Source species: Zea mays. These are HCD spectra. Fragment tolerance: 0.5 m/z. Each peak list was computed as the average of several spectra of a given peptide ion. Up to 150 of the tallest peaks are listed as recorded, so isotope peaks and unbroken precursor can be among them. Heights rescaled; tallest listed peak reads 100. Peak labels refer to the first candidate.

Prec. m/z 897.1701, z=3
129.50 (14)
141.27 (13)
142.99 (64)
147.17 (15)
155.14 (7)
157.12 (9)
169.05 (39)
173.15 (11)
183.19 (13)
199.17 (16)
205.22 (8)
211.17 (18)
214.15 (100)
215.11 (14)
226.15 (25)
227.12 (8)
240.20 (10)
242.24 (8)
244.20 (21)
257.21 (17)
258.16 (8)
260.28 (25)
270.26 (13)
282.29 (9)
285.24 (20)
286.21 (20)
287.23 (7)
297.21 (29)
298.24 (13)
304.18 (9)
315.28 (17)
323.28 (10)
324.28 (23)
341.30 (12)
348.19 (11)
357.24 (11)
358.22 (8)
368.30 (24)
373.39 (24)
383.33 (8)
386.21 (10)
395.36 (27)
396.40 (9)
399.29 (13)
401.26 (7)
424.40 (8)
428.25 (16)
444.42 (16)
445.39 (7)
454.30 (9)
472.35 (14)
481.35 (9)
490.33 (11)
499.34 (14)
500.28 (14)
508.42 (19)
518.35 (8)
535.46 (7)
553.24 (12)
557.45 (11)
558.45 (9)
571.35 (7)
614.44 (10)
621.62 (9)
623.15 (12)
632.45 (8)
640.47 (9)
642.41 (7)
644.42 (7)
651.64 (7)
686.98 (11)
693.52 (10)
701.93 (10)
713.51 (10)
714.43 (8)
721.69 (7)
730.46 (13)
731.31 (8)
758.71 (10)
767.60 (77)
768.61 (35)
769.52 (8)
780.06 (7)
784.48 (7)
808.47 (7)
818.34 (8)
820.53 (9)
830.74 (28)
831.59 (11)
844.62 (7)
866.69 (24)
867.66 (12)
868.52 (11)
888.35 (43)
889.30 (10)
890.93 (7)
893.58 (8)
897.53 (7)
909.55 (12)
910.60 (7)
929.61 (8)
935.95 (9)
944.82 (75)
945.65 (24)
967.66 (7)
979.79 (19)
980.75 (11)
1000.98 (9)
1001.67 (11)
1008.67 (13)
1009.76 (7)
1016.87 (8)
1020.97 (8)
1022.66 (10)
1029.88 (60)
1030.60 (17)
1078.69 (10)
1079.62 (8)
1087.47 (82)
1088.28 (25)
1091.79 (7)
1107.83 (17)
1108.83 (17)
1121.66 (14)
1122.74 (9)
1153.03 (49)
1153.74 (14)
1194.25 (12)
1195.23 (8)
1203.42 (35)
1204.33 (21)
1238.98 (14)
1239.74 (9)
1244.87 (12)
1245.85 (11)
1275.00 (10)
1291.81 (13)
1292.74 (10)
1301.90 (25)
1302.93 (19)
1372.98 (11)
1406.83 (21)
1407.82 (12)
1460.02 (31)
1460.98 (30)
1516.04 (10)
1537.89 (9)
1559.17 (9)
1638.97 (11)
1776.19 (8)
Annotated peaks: 147.17 = y1 +K, 260.28 = y2 +L, 373.39 = y3 +L, 444.42 = y4 +A, 557.45 = y5 +L, 767.60 = y7 +PL, 866.69 = y8 +V, 979.79 = y9 +I, 1107.83 = y10 +Q, 1244.87 = y11 +H, 623.15 = y11++, 1301.90 = y12 +G, 651.64 = y12++, 1372.98 = y13 +A, 1460.02 = y14 +S, 730.46 = y14++, 1559.17 = y15 +V, 780.06 = y15++, 830.74 = y16++ +T, 888.35 = y17++ +D, 944.82 = y18++ +I, 1029.88 = y20++ +GI, 1087.47 = y21++ +D, 1153.03 = y22++ +M, 1203.42 = y23++ +T, 1238.98 = y24++ +A, 214.15 = b3 +AAA, 285.24 = b4 +A, 386.21 = b5 +T, 632.45 = b7 +MD, 1030.60 = b11, 242.24 = y2-H2O, 721.69 = y14-H2O++, 368.30 = b5-H2O, 499.34 = b6-H2O, 784.48 = b9-H2O, 257.21 = a4, 686.98 = y13++ or y20+++, 768.61 = y7 M+1, 867.66 = y8 M+1, 980.75 = y9 M+1, 1245.85 = y11 M+1, 1302.93 = y12 M+1, 1460.98 = y14 M+1
Ranked matches: {"AAAATMDGIIDTVSAGHQIVPLLALLK": "99%"}
Modified residues: none; Chemical formula: C120H205N31O36S; Calculated mass: 2688.4884 Da; Bond coverage: 22 of 26; Residues whose order the peaks leave open: G8-I9, P21-L22